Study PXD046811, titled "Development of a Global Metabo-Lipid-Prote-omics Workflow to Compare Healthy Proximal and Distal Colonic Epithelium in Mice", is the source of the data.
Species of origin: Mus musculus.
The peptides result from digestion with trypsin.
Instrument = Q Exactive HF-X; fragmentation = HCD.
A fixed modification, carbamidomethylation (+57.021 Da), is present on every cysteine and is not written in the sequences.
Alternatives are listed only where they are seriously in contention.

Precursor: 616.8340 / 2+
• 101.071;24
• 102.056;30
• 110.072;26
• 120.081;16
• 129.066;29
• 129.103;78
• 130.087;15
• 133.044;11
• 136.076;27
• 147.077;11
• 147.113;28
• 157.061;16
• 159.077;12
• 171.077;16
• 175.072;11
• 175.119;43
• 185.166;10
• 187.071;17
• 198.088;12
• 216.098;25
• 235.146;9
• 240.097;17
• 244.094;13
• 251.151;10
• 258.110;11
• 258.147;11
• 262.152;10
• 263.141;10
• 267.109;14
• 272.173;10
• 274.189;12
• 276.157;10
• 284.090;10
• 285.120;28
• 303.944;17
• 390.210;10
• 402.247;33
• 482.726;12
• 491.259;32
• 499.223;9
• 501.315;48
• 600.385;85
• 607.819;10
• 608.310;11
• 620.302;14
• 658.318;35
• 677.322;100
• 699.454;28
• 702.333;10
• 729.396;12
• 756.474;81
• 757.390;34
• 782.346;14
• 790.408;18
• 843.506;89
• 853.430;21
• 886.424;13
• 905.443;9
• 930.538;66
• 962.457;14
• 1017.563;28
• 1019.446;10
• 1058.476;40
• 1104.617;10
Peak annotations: 101.07 = a2; 129.07 = b2; 147.08 = internal SS-CO; 157.06 = internal SS-H2O; 159.08 = internal AS; 175.07 = internal SS; 175.12 = y1; 198.09 = b3-H2O; 216.10 = b3; 274.19 = y2; 285.12 = b4-H2O; 402.25 = y3; 501.32 = y4; 600.39 = y5; 699.45 = y6; 756.47 = y7; 843.51 = y8; 930.54 = y9; 1017.56 = y10
Best match: GASSSSGVVVQVR, probability 0.99
PTMs: none | Monoisotopic mass: 1231.6521 Da | Precursor mass error: +1.1 ppm | Explained intensity: 44% | Cleavages seen: 11 of 12 | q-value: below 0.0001 | Taxon: Mus musculus | Observed mass: 1231.653 Da | Order not fixed by the main ion series: G1-A2
Apparently also in the isolation window: LRSEDGVEGDLGETQSR/3 at m/z 616.63, with 262.15 = y2; 390.21 = y3; 491.26 = y4; 620.30 = y5; 658.32 = b6; 677.32 = y6; 757.39 = b7; 790.41 = y7; 886.42 = b8; 962.46 = y9; 1058.48 = b10